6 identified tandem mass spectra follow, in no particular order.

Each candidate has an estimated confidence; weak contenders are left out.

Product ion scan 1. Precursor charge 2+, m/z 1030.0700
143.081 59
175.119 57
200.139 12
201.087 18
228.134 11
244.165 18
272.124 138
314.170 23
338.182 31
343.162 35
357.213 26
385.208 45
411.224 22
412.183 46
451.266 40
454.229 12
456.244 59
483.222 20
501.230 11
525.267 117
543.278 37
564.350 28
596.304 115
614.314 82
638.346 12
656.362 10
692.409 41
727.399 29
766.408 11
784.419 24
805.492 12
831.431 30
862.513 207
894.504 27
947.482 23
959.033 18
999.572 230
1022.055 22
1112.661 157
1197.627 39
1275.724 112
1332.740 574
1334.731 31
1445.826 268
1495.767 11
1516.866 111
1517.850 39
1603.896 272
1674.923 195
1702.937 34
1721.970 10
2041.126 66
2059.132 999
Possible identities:
1. AAEIASAIGYLHGLQIIYR [99%]
Assigned peaks: 175.119 (y1 +R), 338.182 (y2 +Y), 451.266 (y3 +I), 564.350 (y4 +I), 692.409 (y5 +Q), 805.492 (y6 +L), 862.513 (y7 +G), 999.572 (y8 +H), 1112.661 (y9 +L), 1275.724 (y10 +Y), 1332.740 (y11 +G), 1445.826 (y12 +I), 1516.866 (y13 +A), 1603.896 (y14 +S), 1674.923 (y15 +A), 894.504 (y16^2 +I), 959.033 (y17^2 +E), 143.081 (b2 +AA), 272.124 (b3 +E), 385.208 (b4 +I), 456.244 (b5 +A), 543.278 (b6 +S), 614.314 (b7 +A), 727.399 (b8 +I), 784.419 (b9 +G), 947.482 (b10 +Y), 1197.627 (b12 +LH), 1721.970 (b17), 525.267 (b6-H2O), 596.304 (b7-H2O), 766.408 (b9-H2O), 357.213 (a4), 2059.132 (precursor), 201.087 (internal AE), 314.170 (internal AEI)

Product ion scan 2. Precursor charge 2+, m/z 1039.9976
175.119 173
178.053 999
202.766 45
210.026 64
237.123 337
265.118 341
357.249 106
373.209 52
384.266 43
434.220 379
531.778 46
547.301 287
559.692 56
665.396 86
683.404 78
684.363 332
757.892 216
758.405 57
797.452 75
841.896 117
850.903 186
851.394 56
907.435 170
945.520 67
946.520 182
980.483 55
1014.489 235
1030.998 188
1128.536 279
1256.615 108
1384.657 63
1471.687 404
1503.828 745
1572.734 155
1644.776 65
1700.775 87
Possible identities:
1. TYIGATSQQNGC(+57.02)LHLC(+57.02)VR isolated at M+1 [99%]
Assigned peaks: 175.119 (y1 +R), 434.220 (y3 +C(+57.02)V), 547.301 (y4 +L), 684.363 (y5 +H), 797.452 (y6 +L), 1014.489 (y8 +GC(+57.02)), 1128.536 (y9 +N), 1256.615 (y10 +Q), 1384.657 (y11 +Q), 1471.687 (y12 +S), 1572.734 (y13 +T), 1700.775 (y15 +GA), 850.903 (y15^2), 907.435 (y16^2 +I), 265.118 (b2 +TY), 1644.776 (b15), 841.896 (y15-H2O^2), 237.123 (a2), 1030.998 (precursor-NH3^2)

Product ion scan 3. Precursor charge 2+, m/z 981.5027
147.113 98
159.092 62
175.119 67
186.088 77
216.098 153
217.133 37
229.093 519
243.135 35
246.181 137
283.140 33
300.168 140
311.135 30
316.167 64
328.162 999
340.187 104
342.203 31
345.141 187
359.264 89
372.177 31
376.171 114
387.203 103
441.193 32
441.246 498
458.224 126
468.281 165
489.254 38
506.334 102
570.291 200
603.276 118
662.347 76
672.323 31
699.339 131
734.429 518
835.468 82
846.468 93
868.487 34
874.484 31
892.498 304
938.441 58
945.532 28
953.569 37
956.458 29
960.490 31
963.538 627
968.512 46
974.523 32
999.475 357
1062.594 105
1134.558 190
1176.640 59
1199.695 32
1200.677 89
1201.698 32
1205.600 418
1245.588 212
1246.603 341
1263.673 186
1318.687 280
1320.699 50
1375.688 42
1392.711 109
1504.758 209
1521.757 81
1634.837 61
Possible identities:
1. (+43.01)-GQVLEESNVAGTPMFIVK [90%]
Assigned peaks: 147.113 (y1 +K), 246.181 (y2 +V), 359.264 (y3 +I), 506.334 (y4 +F), 734.429 (y6 +PM), 835.468 (y7 +T), 892.498 (y8 +G), 963.538 (y9 +A), 1062.594 (y10 +V), 1176.640 (y11 +N), 1263.673 (y12 +S), 1392.711 (y13 +E), 1521.757 (y14 +E), 1634.837 (y15 +L), 229.093 (b2 +(+43.01)-GQ), 328.162 (b3 +V), 441.246 (b4 +L), 570.291 (b5 +E), 699.339 (b6 +E), 999.475 (b9 +SNV), 874.484 (y8-H2O), 945.532 (y9-H2O), 1375.688 (y13-NH3), 1504.758 (y14-NH3), 311.135 (b3-NH3), 300.168 (a3), 243.135 (internal LE), 342.203 (internal VLE), 372.177 (internal LEE), 376.171 (internal PMF), 489.254 (internal PMFI)

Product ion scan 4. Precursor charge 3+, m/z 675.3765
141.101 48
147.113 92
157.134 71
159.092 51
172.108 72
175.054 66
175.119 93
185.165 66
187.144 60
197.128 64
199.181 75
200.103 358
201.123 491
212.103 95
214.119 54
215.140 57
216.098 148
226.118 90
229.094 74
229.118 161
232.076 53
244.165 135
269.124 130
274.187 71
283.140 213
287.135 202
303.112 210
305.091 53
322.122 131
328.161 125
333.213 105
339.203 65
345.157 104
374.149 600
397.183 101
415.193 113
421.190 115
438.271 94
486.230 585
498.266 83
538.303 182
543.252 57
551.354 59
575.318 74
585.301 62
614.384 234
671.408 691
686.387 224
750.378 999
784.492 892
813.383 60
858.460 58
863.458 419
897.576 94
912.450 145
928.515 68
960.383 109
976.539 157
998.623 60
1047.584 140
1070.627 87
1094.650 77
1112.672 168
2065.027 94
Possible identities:
1. (+43.01)-GVSQAVNNVNTIIGPALVSK [90%]
Assigned peaks: 147.113 (y1 +K), 333.213 (y3 +VS), 614.384 (y6 +PAL), 671.408 (y7 +G), 784.492 (y8 +I), 897.576 (y9 +I), 998.623 (y10 +T), 1112.672 (y11 +N), 200.103 (b2 +(+43.01)-GV), 287.135 (b3 +S), 415.193 (b4 +Q), 486.230 (b5 +A), 585.301 (b6 +V), 813.383 (b8 +NN), 912.450 (b9 +V), 215.140 (y4-NH3^2), 1094.650 (y11-H2O), 269.124 (b3-H2O), 397.183 (b4-H2O), 172.108 (a2), 226.118 (internal GPA), 328.161 (internal VNN), 339.203 (internal IGPA)

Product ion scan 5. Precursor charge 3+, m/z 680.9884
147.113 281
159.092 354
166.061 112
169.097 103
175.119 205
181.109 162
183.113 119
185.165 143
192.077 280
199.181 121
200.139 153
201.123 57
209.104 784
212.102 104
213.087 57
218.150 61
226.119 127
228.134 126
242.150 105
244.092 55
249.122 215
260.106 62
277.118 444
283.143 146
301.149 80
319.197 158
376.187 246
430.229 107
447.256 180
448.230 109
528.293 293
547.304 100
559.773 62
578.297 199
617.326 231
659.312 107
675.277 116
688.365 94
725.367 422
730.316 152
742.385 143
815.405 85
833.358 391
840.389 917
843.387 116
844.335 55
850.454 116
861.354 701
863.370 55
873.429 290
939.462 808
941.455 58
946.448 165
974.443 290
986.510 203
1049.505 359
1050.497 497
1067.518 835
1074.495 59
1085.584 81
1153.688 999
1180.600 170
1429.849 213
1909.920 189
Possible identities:
1. MN(+0.98)GKDQWIQVDFMQTAK [95%]
Assigned peaks: 147.113 (y1 +K), 218.150 (y2 +A), 319.197 (y3 +T), 447.256 (y4 +Q), 578.297 (y5 +M), 725.367 (y6 +F), 840.389 (y7 +D), 939.462 (y8 +V), 1067.518 (y9 +Q), 1180.600 (y10 +I), 1909.920 (y16), 675.277 (b6), 861.354 (b7 +W), 974.443 (b8 +I), 200.139 (y2-H2O), 201.123 (y2-NH3), 430.229 (y4-NH3), 1049.505 (y9-H2O), 1050.497 (y9-NH3), 946.448 (y16-H2O^2), 844.335 (b7-NH3), 833.358 (a7), 228.134 (internal QV), 242.150 (internal IQ), 244.092 (internal DQ), 260.106 (internal MQ), 301.149 (internal N(+0.98)GK), 159.092 (imm. W)

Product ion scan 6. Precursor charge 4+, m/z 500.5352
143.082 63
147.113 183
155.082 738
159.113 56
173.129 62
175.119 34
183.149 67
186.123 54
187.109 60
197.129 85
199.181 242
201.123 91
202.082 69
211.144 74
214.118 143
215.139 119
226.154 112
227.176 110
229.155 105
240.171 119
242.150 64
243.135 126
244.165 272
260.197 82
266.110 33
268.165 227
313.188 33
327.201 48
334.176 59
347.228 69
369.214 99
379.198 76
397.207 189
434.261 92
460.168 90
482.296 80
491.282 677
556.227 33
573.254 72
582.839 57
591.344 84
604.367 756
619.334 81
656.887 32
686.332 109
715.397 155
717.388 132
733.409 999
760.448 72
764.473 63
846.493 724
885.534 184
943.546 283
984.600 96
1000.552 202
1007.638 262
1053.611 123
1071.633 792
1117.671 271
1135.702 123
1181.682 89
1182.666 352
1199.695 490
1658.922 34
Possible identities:
1. LINSEEIQSVIRPM(+15.99)KPK isolated at M+1 [85%]
2. LINSEEIQSVIRP(+15.99)MKPK isolated at M+1 [5%]
Assigned peaks for the first candidate: 147.113 (y1 +K), 244.165 (y2 +P), 885.534 (y7), 984.600 (y8 +V), 1071.633 (y9 +S), 1199.695 (y10 +Q), 656.887 (y11^2 +I), 227.176 (b2 +LI), 686.332 (b6), 226.154 (y2-H2O), 1007.638 (y9-CH4SO), 1181.682 (y10-H2O), 1182.666 (y10-NH3), 591.344 (y10-H2O^2), 199.181 (a2), 460.168 (internal NSEE)

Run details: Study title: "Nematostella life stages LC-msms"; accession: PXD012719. The sample material stems from Nematostella vectensis. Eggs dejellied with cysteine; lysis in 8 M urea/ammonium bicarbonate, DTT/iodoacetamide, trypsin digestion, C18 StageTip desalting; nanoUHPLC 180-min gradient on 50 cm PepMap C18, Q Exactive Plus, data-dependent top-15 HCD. Cleavage enzyme: trypsin. Processing: isotope clusters collapsed and converted to charge 1; other peaks left as measured.